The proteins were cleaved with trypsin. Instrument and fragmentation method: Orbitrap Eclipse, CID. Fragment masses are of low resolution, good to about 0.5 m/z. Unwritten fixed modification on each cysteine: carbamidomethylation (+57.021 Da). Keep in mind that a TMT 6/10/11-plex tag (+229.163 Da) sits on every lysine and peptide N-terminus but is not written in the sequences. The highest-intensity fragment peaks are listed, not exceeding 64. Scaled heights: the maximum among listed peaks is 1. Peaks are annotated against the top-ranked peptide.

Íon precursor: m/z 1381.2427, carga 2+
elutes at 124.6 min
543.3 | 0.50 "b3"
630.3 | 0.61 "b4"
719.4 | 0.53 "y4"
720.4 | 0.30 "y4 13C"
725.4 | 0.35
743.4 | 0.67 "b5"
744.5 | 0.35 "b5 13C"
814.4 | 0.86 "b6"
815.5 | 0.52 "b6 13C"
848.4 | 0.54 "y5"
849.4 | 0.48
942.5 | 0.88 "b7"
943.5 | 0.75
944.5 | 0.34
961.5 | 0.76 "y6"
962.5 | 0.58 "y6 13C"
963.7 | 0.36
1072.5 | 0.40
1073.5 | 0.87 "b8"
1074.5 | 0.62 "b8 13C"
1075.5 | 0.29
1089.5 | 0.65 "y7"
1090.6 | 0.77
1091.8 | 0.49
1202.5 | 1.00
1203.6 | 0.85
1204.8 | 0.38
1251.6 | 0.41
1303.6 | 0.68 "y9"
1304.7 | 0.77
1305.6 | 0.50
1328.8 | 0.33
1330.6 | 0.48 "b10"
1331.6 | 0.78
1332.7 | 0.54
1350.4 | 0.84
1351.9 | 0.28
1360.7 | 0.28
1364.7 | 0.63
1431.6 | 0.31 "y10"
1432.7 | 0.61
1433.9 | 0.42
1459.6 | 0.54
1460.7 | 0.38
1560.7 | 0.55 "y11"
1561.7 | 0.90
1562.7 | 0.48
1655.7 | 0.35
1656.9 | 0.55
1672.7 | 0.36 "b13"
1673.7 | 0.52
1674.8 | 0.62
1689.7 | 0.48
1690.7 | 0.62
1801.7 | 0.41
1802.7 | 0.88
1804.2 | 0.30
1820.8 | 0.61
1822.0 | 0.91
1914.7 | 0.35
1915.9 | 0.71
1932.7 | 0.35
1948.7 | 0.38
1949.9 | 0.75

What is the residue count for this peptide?
Residue count: 20.

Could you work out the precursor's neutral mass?
2760.471 Da, the result of (m/z minus 1.00728) times 2.

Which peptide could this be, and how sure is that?
1) EALSLAQMQEQTLQLEQQSK (0.99)

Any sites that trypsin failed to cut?
No missed cleavages.